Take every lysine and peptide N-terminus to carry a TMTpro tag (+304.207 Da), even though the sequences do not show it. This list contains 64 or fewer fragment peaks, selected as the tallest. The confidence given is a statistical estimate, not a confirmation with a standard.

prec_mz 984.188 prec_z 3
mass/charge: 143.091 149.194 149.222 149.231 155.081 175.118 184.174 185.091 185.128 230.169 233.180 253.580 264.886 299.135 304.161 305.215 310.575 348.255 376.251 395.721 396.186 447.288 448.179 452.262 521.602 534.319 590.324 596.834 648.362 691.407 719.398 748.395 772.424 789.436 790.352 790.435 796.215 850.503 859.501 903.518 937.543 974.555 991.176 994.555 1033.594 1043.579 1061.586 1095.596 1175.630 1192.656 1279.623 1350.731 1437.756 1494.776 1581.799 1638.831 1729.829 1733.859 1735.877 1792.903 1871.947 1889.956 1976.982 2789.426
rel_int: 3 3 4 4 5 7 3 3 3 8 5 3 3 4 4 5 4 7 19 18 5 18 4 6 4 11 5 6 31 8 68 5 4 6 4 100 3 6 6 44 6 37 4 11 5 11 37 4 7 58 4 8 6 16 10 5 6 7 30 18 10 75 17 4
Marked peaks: y1 +R at 175.118, y2 +E at 304.161, y5 +GGK at 850.503, y6 +S at 937.543, y7 +G at 994.555, y8 +T at 1095.596, y9 +P at 1192.656, y9²⁺ at 596.834, y11 +GT at 1350.731, y12 +S at 1437.756, y13 +G at 1494.776, y14 +S at 1581.799, y15 +G at 1638.831, y16 +P at 1735.877, y17 +G at 1792.903, y18 +P at 1889.956, y19 +S at 1976.982, b1 +A at 376.251, b2 +A at 447.288, b3 +S at 534.319, b5 +GG at 648.362, b6 +A at 719.398, b7 +A at 790.435, b8 +L at 903.518, b9 +A at 974.555, b10 +S at 1061.586, y9-NH3 at 1175.630, y18-H2O at 1871.947, b7-H2O at 772.424, b10-H2O at 1043.579, a1 at 348.255, a6 at 691.407, a10 at 1033.594, internal-PG at 155.081, internal-SP at 185.091, internal-AL at 185.128, internal-GPGS at 299.135, internal-PGPGS at 396.186, whole tag at 305.215
Putative peptide: AASGGAALASPGPGSGSGTPTGSGGKER (prob. 99%)
Formula: C110[13C]14H206N34[15N]4O44
Calculated mass: 2949.5401 Da
Bond coverage: 23 of 27
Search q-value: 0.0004
From protein: Ras-interacting protein 1 (Rasip1, Q3U0S6)
Protein positions: 284-311
Taxon: Mus musculus
Precursor neutral mass: 2949.542 Da

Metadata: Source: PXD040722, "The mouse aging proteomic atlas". Species of origin: Mus musculus. The sample: strain: C57BL/6J; genotype: wild type; mixed in run: ages 6, 15, 24 and 30 months. Protein digestion was performed with trypsin. Analysis was carried out on Orbitrap Fusion Lumos.